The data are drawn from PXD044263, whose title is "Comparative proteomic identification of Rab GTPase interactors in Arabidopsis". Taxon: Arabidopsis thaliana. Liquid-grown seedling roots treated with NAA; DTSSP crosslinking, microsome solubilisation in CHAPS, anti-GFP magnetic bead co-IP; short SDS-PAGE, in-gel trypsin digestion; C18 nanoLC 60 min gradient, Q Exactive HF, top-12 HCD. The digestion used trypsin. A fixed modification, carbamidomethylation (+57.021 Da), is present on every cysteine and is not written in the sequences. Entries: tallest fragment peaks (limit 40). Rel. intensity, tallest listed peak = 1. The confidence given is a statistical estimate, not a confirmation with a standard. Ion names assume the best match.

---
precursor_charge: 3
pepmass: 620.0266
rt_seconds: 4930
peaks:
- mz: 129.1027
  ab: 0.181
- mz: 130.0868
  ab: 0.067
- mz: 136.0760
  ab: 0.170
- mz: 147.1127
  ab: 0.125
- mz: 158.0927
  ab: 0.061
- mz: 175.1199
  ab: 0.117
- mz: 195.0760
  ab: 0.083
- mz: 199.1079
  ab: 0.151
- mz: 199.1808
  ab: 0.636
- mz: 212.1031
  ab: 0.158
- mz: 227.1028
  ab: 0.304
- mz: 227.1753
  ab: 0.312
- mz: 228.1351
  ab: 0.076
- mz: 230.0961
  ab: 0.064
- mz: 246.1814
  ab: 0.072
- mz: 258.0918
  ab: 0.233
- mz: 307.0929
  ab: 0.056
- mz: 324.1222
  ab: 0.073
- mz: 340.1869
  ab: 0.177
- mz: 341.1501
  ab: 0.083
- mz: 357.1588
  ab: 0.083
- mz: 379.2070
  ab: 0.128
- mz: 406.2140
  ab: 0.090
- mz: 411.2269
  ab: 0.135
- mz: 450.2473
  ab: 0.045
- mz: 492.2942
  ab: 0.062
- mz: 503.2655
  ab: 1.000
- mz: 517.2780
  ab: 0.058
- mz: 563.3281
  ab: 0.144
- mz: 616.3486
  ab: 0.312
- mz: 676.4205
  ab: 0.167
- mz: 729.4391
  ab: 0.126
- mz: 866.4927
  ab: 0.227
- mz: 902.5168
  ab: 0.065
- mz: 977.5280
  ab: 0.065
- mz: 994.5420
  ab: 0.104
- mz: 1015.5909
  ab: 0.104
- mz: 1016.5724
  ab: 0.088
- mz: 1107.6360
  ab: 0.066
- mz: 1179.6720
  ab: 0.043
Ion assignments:
129.1027 → y1-H2O
130.0868 → y1-NH3
147.1127 → y1
199.1079 → internal-PE-CO
199.1808 → a2
212.1031 → internal-NP
227.1028 → internal-PE
227.1753 → b2
228.1351 → internal-LN
230.0961 → internal-PC-CO
246.1814 → y2
258.0918 → internal-PC
340.1869 → internal-PEL
357.1588 → internal-PCV
379.2070 → internal-IQH
406.2140 → y3
411.2269 → internal-PELA
450.2473 → internal-AIQH
492.2942 → internal-IQHI
503.2655 → y4
616.3486 → y5
729.4391 → y6
866.4927 → y7
977.5280 → y8-NH3
994.5420 → y8
1107.6360 → y9
What it could be:
1. LLNPELAIQHILPCVK, probability 35%
2. ILNPEIAIQHILPCVK, probability 30%
3. ILNPELAIQHILPCVK, probability 30%
The I/L forms fit the peaks equally well.